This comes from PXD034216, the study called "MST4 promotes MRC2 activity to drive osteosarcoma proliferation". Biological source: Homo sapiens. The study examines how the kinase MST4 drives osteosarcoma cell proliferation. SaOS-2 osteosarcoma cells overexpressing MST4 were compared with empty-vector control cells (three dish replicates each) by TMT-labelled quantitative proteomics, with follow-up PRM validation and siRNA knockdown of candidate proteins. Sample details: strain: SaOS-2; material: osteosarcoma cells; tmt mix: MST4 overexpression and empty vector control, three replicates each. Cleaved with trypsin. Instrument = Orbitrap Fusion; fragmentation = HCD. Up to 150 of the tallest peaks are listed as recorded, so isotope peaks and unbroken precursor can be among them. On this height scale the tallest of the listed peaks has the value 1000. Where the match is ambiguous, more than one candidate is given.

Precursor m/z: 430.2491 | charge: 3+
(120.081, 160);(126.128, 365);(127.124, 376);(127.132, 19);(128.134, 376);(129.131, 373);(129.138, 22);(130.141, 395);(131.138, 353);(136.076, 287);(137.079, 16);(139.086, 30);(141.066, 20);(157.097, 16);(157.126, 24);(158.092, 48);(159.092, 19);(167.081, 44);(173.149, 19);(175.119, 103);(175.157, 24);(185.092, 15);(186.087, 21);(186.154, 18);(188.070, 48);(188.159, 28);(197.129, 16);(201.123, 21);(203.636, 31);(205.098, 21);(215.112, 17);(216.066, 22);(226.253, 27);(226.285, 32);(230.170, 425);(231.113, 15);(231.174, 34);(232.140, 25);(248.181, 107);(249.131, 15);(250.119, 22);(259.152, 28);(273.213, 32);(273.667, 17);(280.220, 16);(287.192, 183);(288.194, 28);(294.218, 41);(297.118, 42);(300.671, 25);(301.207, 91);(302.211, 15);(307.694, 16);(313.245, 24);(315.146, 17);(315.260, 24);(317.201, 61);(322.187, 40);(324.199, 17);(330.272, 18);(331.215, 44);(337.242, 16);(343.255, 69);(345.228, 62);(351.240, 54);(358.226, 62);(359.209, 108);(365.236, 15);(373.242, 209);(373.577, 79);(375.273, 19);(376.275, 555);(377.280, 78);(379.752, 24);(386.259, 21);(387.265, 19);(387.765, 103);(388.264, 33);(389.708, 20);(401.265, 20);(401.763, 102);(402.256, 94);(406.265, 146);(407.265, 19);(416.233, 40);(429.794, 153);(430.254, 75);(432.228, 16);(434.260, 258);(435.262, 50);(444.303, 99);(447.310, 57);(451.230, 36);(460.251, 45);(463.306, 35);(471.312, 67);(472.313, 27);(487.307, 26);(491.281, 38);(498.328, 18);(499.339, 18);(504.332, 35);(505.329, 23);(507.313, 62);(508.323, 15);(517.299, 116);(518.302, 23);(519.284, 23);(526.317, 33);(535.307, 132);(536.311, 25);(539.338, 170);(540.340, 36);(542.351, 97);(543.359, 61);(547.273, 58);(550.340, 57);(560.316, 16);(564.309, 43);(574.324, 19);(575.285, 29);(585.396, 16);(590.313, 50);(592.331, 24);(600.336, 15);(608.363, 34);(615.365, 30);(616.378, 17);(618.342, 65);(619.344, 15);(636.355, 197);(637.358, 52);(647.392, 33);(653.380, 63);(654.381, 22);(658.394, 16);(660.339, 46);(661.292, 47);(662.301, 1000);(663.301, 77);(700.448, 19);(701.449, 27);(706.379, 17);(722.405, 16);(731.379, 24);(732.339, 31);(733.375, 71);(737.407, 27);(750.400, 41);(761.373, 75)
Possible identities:
- (+229.16)-GFTTNYK(+229.16) (secure)
Modified residues: a TMT 6/10/11-plex tag on the N-terminus and a TMT 6/10/11-plex tag on K7; Molecular formula: C54[13C]8H95N11[15N]2O16; Calculated monoisotopic mass: 1287.7229 Da; Explained intensity: 51%; Bonds covered: 6 of 6; Source protein: Mitochondrial tRNA methylthiotransferase CDK5RAP1 (CDK5RAP1, Q96SZ6); Residues: 340-346; Organism: Homo sapiens; Measured neutral mass: 1287.725 Da; Order taken from the database: none
Interpreted peaks:
imm. F 120.081
tag reporter 126.128
tag reporter 127.124
tag reporter 127.132
tag reporter 128.134
tag reporter 129.131
tag reporter 129.138
tag reporter 130.141
tag reporter 131.138
imm. Y 136.076
imm. Y M+1 137.079
tag ion 230.170
tag ion M+1 231.174
b1+ 287.192
b1+ M+1 288.194
y1+ 376.275
y1+ M+1 377.280
a2+ 406.265
a2+ M+1 407.265
b2+ 434.260
b2+ M+1 435.262
a3+ 507.313
b3-H2O+ 517.299
b3-H2O+ M+1 518.302
b3+ 535.307
b3+ M+1 536.311
y2+ 539.338
y2+ M+1 540.340
a4+ 608.363
b4-H2O+ 618.342
b4-H2O+ M+1 619.344
b4+ 636.355
b4+ M+1 637.358
y3+ 653.380
y3+ M+1 654.381
a5+ 722.405
b5-NH3+ 733.375
y4-NH3+ 737.407
b5+ 750.400